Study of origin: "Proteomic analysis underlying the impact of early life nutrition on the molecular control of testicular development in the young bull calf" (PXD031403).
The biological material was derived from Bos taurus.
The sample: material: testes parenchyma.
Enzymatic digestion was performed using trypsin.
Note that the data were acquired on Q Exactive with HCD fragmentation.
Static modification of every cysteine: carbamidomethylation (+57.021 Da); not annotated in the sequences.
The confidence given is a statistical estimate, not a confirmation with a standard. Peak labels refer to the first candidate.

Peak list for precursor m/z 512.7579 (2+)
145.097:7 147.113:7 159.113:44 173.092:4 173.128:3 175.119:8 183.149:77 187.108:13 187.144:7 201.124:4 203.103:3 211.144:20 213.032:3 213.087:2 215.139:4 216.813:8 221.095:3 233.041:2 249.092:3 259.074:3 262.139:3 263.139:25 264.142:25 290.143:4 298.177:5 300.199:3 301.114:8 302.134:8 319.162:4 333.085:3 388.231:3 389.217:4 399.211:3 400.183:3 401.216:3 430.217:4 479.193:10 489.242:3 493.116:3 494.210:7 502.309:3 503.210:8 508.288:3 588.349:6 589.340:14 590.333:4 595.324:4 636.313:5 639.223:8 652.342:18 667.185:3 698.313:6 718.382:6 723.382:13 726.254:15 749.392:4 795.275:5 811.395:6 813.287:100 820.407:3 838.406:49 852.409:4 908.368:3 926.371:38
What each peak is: 159.113 (a2), 175.119 (y1), 187.108 (b2), 302.134 (b3), 508.288 (y4), 595.324 (y5), 652.342 (y6), 723.382 (y7), 838.406 (y8)
Potential peptides: {"SVDAGSLGYR": "99%"}
Modifications: none | Intensity explained: 23% | Species: Bos taurus | Neutral mass: 1023.501 Da | Residues the ladder does not order: S1-V2, L7-Y9